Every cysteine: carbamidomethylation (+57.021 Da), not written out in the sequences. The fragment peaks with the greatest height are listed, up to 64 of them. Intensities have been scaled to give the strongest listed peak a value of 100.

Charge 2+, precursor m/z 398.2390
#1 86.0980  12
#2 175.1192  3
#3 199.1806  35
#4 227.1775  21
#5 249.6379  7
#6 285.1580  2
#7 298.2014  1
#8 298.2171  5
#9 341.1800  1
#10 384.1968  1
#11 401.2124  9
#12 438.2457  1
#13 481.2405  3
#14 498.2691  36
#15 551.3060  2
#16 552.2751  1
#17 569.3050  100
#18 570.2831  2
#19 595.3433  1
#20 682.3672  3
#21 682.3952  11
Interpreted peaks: immonium L/I (86.0980) | y1 (175.1192) | a2 (199.1806) | b2 (227.1775) | y4^2 (249.6379) | y5^2 (285.1580) | b3 (298.2171) | y3 (401.2124) | y4-NH3 (481.2405) | y4 (498.2691) | y5-NH3 (552.2751) | y5 (569.3050) | y6 (682.3952)
ID: IIAPPER
Reliability: 99%
Other contenders: none close
Formula: C36H62N10O10 | Precursor error: -2.0 ppm | Bond coverage: 5 of 6 | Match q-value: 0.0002 | Residues whose order the peaks leave open: P5-E6

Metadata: The sample comes from Homo sapiens. Protease for the digest: trypsin. Note that the instrument was TripleTOF 5600.